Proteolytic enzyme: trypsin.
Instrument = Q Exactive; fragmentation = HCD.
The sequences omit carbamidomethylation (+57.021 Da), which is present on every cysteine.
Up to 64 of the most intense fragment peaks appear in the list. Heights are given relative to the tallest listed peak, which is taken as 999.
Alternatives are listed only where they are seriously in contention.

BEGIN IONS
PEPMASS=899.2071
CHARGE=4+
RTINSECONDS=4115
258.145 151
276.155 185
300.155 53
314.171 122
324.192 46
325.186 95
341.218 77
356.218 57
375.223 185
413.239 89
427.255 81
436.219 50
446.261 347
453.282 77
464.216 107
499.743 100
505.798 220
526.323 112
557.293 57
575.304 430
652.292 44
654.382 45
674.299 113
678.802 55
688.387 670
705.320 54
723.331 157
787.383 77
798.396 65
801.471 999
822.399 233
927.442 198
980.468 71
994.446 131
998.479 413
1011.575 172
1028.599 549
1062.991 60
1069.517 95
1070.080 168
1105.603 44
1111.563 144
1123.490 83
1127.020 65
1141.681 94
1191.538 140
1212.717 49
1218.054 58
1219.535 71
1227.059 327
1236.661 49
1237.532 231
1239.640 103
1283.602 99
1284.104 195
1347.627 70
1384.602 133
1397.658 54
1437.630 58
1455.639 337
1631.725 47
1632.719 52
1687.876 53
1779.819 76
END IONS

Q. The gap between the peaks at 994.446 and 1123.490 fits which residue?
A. The peaks are 129.044 apart, matching glutamate (E) with residue mass 129.043.

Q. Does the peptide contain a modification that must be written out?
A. None.

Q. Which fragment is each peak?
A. 276.155 = y2; 375.223 = y3; 446.261 = y4; 575.304 = y5; 688.387 = y6; 801.471 = y7; 1028.599 = y9; 1141.681 = y10; 1212.717 = y11; 1070.080 = y19(2+); 1105.603 = y20(2+); 464.216 = b4; 652.292 = b6; 723.331 = b7; 822.399 = b8; 994.446 = b10; 1123.490 = b11; 1237.532 = b13; 1384.602 = b14; 1455.639 = b15; 1779.819 = b18; 1127.020 = b22(2+); 1191.538 = b23(2+); 1227.059 = b24(2+); 1283.602 = b25(2+); 1347.627 = b26(2+); 258.145 = y2-18; 557.293 = y5-18; 1011.575 = y9-17; 505.798 = y9-18(2+); 705.320 = b7-18; 1437.630 = b15-18; 1218.054 = b24-18(2+); 436.219 = a4; 300.155 = EAV internal; 314.171 = EAI internal; 325.186 = PNL internal; 341.218 = IQV internal; 356.218 = ILE internal; 413.239 = LEAV internal; 427.255 = ILEA internal; 453.282 = PNLK internal; 1284.104 = b25(2+)+i

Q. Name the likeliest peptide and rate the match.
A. DKGYSTAVGDEGGFAPNLKTDEEAIQVILEAVEK (firm, 99%)

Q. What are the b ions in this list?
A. b4, b6, b7, b8, b10, b11, b13, b14, b15, b18, b22, b23, b24, b25 and b26.